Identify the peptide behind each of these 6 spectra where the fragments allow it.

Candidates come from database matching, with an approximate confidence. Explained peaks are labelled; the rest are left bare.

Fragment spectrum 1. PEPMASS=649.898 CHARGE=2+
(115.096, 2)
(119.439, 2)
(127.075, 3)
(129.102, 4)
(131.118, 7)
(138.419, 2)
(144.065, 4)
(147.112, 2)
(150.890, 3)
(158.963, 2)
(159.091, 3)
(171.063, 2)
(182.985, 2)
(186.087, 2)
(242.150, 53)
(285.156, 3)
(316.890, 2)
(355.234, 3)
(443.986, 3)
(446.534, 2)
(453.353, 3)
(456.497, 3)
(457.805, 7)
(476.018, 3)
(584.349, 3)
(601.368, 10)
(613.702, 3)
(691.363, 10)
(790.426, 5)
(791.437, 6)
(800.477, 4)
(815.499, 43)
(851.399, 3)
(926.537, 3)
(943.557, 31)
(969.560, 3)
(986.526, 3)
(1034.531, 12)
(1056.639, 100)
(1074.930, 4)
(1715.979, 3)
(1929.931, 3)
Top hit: not identified
Observed mass: 1297.781 Da

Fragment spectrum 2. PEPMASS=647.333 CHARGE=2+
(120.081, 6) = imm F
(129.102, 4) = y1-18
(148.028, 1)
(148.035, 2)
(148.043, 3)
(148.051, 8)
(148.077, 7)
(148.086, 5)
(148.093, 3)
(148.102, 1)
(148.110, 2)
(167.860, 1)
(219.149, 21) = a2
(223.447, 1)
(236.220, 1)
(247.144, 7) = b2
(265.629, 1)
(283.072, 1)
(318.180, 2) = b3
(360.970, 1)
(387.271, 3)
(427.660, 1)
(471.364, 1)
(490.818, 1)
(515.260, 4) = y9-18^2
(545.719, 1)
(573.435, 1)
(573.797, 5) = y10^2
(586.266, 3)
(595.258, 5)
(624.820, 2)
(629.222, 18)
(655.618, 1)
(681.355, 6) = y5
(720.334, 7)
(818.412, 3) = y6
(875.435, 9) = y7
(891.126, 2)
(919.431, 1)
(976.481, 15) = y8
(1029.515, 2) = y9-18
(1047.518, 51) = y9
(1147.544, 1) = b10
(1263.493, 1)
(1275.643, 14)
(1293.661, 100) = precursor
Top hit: FVATGHGK(cam)YEK
Confidence: possible, 40%
Other candidates: FVATGHGKYE(cam)K (unlikely, 35%); none of these (unlikely, 25%)
Observed mass: 1292.651 Da

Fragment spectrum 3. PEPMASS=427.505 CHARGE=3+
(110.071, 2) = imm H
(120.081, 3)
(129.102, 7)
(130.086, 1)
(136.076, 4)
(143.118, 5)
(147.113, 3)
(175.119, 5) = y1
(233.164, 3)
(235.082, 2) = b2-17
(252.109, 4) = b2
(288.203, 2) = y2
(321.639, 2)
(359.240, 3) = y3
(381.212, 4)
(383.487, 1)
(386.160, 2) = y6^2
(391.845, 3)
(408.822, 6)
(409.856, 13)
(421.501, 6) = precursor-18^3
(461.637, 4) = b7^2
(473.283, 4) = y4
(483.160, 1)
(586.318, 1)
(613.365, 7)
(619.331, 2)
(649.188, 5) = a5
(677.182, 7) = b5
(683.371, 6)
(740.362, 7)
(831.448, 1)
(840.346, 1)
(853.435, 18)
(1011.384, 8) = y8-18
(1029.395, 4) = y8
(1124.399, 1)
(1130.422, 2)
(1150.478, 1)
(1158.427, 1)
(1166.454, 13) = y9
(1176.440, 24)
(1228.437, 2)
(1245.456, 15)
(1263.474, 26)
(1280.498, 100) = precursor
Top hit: NHEEEMNALR with a calcium ion in place of two protons (+37.947 Da) (unlocalised)
Confidence: probable, 90%
Observed mass: 1279.493 Da

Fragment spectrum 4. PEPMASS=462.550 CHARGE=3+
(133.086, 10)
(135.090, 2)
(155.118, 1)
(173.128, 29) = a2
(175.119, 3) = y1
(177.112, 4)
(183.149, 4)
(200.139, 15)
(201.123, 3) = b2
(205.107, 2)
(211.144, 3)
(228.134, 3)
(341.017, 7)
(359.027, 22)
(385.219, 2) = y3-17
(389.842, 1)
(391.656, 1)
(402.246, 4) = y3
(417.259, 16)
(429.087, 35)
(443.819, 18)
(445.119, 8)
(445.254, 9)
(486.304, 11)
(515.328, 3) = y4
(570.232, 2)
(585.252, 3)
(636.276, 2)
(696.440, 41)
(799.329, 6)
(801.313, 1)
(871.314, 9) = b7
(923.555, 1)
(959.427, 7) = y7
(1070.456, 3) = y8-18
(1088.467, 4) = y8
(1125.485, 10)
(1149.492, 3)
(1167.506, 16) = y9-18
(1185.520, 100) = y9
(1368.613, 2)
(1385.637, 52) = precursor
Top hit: SIPEYQDINLR with a calcium ion in place of two protons (+37.947 Da) (unlocalised)
Confidence: probable, 90%
Taxon: Homo sapiens
Observed mass: 1384.628 Da

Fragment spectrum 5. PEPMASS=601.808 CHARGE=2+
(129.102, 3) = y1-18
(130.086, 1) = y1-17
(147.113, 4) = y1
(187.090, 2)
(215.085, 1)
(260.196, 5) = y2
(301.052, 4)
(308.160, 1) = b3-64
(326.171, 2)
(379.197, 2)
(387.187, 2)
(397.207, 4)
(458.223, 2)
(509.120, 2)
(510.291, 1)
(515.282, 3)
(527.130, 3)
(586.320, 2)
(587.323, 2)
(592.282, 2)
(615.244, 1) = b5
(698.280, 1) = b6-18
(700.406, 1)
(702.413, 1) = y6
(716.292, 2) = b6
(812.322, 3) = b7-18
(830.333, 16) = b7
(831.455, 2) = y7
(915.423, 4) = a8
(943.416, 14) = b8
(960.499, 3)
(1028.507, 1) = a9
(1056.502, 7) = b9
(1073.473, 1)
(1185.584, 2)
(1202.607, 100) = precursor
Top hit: M(ox)LE(-h2o)ENTNILK
Confidence: possible, 50%
Other candidates: none of these (possible, 50%)
Observed mass: 1201.601 Da

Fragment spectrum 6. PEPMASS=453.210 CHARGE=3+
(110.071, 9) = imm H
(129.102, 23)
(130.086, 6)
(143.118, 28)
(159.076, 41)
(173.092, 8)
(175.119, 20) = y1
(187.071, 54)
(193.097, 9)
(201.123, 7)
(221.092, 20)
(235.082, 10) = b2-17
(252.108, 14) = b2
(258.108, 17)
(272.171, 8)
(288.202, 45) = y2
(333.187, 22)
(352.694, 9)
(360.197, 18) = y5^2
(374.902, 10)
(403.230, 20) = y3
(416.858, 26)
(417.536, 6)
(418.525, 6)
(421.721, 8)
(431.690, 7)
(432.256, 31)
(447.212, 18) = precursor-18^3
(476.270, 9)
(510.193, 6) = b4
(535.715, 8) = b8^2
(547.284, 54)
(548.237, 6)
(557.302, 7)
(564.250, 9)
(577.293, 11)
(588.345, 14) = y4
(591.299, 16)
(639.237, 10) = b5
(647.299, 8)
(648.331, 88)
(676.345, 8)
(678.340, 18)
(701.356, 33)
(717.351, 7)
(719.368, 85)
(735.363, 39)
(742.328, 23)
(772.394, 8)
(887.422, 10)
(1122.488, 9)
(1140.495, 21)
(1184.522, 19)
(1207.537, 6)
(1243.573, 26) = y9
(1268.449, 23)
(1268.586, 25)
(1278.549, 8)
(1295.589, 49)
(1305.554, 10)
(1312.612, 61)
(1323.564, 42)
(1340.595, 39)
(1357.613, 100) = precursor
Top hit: NHEEEMK(cam)DLR
Confidence: likely, 70%
Other candidates: none of these (unlikely, 30%)
Observed mass: 1356.608 Da

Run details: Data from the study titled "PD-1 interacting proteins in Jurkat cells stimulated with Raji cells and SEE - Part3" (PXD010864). Taxon: Homo sapiens. enzyme=trypsin. For these measurements the instrument was Orbitrap Fusion Lumos. Processing: isotope clusters collapsed and converted to charge 1; other peaks left as measured.